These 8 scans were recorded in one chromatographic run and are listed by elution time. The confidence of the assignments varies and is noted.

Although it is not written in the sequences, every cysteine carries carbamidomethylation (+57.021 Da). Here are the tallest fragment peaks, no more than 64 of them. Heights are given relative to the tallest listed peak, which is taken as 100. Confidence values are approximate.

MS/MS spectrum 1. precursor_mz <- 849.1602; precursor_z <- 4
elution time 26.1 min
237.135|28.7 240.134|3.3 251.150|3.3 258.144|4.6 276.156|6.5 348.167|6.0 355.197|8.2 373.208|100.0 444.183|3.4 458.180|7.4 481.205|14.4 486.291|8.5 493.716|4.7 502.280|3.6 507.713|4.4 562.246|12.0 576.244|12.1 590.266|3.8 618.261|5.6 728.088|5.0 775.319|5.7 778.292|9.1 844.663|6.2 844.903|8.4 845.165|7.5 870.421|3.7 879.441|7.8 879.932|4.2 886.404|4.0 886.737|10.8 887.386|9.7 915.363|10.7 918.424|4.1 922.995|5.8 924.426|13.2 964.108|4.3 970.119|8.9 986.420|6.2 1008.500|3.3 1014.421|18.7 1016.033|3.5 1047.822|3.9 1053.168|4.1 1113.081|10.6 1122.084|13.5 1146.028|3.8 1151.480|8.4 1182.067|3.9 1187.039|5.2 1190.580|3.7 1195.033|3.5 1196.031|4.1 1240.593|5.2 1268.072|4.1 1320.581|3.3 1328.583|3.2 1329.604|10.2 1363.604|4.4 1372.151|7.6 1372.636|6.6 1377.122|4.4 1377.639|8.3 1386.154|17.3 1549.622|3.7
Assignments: y3 (373.208), b2 (237.135), b8 (1014.421), b25^2 (1386.154), b4 (481.205), y21^2 (1122.084), b25^3 (924.426), b9^2 (576.244), b24^3 (886.737), b7 (915.363), y21-H2O^2 (1113.081), b24^2 (1329.604), b6 (778.292), b26^3 (970.119), y4 (486.291), b9 (1151.480), parent-NH3^4 (844.903), b25-NH3^2 (1377.639), y3-H2O (355.197), b7^2 (458.180), y2 (276.156), parent-H2O^4 (844.663), a8 (986.420), b3-H2O (348.167), y17^2 (922.995), b13^2 (775.319), b5 (618.261), b21-H2O^2 (1187.039), y2-H2O (258.144), b25-H2O^2 (1377.122), b8^2 (507.713), y28^3 (1053.168), b21^2 (1196.031), a5 (590.266), b13 (1549.622), y9^2 (502.280), y19^2 (1016.033), int IH (251.150), b24-H2O^2 (1320.581)
Candidates:
* HVEDHCHVHPDADGYRPPVATPP[Oxidation]GIHIPEK	65%
* another sequence or form	35%

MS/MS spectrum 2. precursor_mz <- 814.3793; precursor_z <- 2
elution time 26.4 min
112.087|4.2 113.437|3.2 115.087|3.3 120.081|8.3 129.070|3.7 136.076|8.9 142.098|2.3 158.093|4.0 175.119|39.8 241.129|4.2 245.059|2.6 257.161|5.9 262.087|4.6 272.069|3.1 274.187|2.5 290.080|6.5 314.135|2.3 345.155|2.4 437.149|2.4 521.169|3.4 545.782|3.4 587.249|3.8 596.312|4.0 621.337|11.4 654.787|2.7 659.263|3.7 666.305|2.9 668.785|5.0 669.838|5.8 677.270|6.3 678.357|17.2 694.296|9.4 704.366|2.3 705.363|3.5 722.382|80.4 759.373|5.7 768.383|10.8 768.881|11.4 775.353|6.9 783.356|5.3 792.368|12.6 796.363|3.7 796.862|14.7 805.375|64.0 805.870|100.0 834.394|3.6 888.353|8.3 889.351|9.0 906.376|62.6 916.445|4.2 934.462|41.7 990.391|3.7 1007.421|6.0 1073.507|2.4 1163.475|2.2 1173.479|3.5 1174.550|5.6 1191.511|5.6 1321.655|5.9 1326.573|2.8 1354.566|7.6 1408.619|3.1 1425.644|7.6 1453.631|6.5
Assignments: parent-NH3^2 (805.870), y6 (722.382), parent-H2O^2 (805.375), b7 (906.376), y8 (934.462), y1 (175.119), y5 (621.337), b5 (694.296), b7-NH3 (889.351), Y immonium (136.076), F immonium (120.081), a12 (1425.644), b11 (1354.566), b2 (290.080), b12 (1453.631), b5-NH3 (677.270), b8 (1007.421), y2-NH3 (257.161), y11-NH3 (1321.655), y11^2 (669.838), b10 (1191.511), b11-H2O^2 (668.785), a2 (262.087), y8-H2O (916.445), R-NH3 immonium (112.087), y1-NH3 (158.093), y10^2 (596.312), b10-H2O^2 (587.249), b8-NH3 (990.391), y6-NH3 (705.363), b4-NH3 (521.169), y9^2 (545.782), b2-H2O (272.069), a5 (666.305), a11 (1326.573), y2 (274.187), b3 (437.149), int PDT (314.135), y6-H2O (704.366)
Candidates:
* Q[Deamidated]CFTRPDTPSYVR	99%

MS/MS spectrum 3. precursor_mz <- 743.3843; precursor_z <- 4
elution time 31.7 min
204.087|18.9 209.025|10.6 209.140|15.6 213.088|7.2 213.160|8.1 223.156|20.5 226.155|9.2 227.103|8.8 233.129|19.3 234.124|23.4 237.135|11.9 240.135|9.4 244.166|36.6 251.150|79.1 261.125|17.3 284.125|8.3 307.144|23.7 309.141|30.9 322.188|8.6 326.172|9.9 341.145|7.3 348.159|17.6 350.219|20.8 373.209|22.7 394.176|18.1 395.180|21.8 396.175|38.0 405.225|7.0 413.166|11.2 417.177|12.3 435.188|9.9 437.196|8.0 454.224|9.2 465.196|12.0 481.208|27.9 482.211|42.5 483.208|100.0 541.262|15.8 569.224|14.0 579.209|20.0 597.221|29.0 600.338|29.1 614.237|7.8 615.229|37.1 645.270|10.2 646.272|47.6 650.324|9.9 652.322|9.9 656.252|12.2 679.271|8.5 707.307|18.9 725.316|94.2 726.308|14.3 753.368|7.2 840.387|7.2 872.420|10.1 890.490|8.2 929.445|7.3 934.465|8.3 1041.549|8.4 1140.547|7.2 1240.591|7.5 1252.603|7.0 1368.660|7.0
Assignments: b2 (251.150), y5 (600.338), b3 (350.219), a2 (223.156), y10 (1252.603)
Candidates:
* LHVTSSLNNTTHAIQVFTEM[Oxidation]KPENIK isolated at M+2	15%
* LHVTSSLN[Deamidated]NTTHAIQVFTEM[Oxidation]KPENIK isolated at M+1	10%
* LHVTSSLNN[Deamidated]TTHAIQVFTEM[Oxidation]KPENIK isolated at M+1	10%
* another sequence or form	65%
The extra dalton could be deamidation or an isotope peak.

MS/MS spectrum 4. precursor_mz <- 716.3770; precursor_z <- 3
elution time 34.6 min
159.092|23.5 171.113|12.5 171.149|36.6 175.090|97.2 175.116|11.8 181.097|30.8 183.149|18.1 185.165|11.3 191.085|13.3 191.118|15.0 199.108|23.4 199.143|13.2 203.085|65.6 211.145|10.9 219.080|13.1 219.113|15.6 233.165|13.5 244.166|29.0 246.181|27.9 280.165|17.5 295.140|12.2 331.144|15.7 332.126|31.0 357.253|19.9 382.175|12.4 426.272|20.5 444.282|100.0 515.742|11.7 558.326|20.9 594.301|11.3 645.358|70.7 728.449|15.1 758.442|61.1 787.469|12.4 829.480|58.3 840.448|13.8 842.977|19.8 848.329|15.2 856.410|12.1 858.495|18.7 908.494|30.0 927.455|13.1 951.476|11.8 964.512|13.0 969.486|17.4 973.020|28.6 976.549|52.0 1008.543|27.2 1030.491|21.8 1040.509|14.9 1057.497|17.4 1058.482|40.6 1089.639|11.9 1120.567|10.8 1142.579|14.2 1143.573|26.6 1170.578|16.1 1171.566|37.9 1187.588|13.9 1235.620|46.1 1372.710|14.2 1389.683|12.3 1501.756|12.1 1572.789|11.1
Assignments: y4 (444.282), a2 (175.090), y6 (645.358), b2 (203.085), y7 (758.442), y8 (829.480), y9 (976.549), b9 (1058.482), b10 (1171.566), b3 (332.126), int PT-H2O (181.097), y16^2 (908.494), y17^2 (973.020), y2 (246.181), y18^2 (1008.543), a10 (1143.573), int PT (199.108), a9 (1030.491), y5 (558.326), y4-H2O (426.272), y15^2 (842.977), int PI-CO (183.149), int FA (219.113), b7 (848.329), y13^2 (728.449), int FA-CO (191.118), y17-NH3^2 (964.512), int PT-CO (171.113), b12 (1389.683), y10 (1089.639), b17^2 (951.476), int PI (211.145)
Candidates:
* MAQ[Deamidated]MNDRPIIFALSNPTVK	90%
* MAQMNDRPIIFALSNPTVK isolated at M+1	10%
The extra dalton could be deamidation or an isotope peak.

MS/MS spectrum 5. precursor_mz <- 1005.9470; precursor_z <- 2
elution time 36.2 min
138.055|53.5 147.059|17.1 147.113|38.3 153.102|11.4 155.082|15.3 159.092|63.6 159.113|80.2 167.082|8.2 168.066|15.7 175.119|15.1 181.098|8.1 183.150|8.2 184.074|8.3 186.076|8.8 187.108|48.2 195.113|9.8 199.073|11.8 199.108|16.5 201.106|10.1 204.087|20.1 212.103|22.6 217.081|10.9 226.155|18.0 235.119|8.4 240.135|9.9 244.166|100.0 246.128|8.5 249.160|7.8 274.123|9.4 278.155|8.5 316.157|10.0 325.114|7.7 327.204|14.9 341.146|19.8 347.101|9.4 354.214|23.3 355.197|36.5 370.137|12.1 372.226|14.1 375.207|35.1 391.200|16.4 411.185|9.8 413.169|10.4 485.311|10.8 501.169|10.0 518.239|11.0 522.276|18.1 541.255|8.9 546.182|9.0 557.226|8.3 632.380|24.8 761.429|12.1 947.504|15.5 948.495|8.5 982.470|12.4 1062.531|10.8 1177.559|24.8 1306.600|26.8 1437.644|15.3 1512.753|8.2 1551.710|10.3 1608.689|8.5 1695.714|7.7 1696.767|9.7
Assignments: y2 (244.166), a2 (159.113), W immonium (159.092), b2 (187.108), y1 (147.113), y3-NH3 (355.197), y10 (1306.600), y5 (632.380), y9 (1177.559), y3-H2O (354.214), y2-H2O (226.155), y7 (947.504), y11 (1437.644), y3 (372.226), y6 (761.429), int Q[Deamidated]S-H2O (199.073), int Q[Deamidated]S (217.081), y4 (485.311), y8 (1062.531), int EDDW (546.182), b6-NH3 (557.226)
Candidates:
* SVQ[Deamidated]SGNMEDDWEFLQPK	95%
* SVQSGNMEDDWEFLQPK isolated at M+1	5%
The extra dalton could be deamidation or an isotope peak.

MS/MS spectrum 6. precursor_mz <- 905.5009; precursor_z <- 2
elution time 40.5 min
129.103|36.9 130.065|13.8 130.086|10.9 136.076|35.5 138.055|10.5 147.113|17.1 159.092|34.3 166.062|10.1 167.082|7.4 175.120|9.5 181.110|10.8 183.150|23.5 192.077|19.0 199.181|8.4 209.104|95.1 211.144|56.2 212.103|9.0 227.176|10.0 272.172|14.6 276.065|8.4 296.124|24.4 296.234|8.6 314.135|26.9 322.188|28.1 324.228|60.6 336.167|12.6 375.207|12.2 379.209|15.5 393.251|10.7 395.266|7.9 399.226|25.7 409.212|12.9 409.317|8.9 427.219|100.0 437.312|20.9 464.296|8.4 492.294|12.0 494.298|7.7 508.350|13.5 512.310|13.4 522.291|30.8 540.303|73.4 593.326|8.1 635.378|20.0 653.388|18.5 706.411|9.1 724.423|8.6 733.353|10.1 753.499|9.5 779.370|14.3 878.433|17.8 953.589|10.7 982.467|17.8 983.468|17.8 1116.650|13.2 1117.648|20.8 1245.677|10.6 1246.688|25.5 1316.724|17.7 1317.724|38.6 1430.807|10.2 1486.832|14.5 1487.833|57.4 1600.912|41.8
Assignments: b2 (209.104), y14+i (1487.833), y12+i (1317.724), Y immonium (136.076), b3 (322.188), y11+i (1246.688), y10+i (1117.648), y12 (1316.724), b4 (379.209), y2 (272.172), y14 (1486.832), y10 (1116.650), b5 (492.294), a2 (181.110), y11 (1245.677), y1 (175.120), y7 (753.499), a5 (464.296), int IAIP (395.266)
Candidates:
* AHLGLAEYAEALIAIPR isolated at M+2	90%

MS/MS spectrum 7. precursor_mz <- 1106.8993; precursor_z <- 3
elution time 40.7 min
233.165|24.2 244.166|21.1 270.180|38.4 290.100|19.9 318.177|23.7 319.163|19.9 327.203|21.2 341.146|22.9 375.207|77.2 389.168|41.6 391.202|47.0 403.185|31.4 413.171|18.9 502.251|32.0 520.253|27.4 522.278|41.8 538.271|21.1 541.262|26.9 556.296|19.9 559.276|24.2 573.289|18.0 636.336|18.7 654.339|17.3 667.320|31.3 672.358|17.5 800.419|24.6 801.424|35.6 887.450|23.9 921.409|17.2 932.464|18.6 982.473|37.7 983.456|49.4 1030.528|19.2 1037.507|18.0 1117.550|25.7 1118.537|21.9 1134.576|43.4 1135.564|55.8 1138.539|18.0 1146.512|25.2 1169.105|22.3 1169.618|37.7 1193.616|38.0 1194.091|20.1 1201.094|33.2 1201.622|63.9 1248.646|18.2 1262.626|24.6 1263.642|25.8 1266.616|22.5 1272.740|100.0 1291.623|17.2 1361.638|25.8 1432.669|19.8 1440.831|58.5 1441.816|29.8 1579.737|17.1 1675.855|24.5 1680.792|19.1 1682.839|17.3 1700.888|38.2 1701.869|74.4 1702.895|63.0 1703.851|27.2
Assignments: y23-H2O^2 (1135.564), y11 (1134.576), int SSDV (389.168), int VVA (270.180), y18 (1700.888), b5 (502.251), b4 (403.185), y6 (667.320), y5 (520.253), y11-NH3 (1117.550), y11-NH3^2 (559.276), y3 (318.177), y25^2 (1266.616), b24^2 (1169.105), int SSD (290.100), b9 (932.464), y10 (1037.507), b7 (672.358), b7-H2O (654.339), y18-H2O (1682.839)
Candidates:
* LSSDVVALM[Oxidation]PLVEN[Deamidated]MPGGGAVKPGDVVFAMNGK isolated at M+2	50%
* LSSDVVALM[Oxidation]PLVENMPGGGAVKPGDVVFAMNGK isolated at M+3	35%
* another sequence or form	15%
The extra dalton could be deamidation or an isotope peak.

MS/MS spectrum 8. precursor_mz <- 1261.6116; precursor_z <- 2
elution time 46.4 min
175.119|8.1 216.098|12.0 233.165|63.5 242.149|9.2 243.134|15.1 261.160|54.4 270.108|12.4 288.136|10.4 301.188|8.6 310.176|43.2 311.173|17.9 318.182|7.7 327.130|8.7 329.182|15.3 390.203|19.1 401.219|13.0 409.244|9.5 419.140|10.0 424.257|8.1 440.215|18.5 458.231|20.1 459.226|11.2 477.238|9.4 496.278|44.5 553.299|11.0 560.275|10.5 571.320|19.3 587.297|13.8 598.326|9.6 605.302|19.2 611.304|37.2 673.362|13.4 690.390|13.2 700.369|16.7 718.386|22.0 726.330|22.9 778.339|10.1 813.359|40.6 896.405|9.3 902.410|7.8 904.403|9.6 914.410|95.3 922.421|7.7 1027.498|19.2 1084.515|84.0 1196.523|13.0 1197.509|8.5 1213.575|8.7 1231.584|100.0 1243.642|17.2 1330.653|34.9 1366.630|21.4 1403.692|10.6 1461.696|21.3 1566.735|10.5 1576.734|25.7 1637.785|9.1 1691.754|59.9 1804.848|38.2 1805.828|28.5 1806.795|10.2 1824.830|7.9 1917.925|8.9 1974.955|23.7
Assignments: y11 (1231.584), y8 (914.410), y10 (1084.515), a2 (233.165), y15 (1691.754), b2 (261.160), y4 (496.278), y2 (310.176), y7 (813.359), y16 (1804.848), y5 (611.304), y12 (1330.653), y14 (1576.734), y18 (1974.955), y6 (726.330), b7 (718.386), y13 (1461.696), y9 (1027.498), b6 (605.302), b3 (390.203), b7-H2O (700.369), int SAGL (329.182), int LE (243.134), int SAG (216.098), b4-H2O (459.226), int TSDD (419.140), y3 (409.244), b4 (477.238), y8-H2O (896.405), int AGL (242.149), y17 (1917.925), y11-H2O (1213.575), int FGI (318.182)
Candidates:
* FLESAGLIDN[Deamidated]MVFGITSDDSVYK	99%

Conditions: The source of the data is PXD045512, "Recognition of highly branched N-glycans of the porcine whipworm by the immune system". In terms of species, the sample is from Trichuris suis. Cleavage enzyme: trypsin. Mass spectrometer: Q Exactive.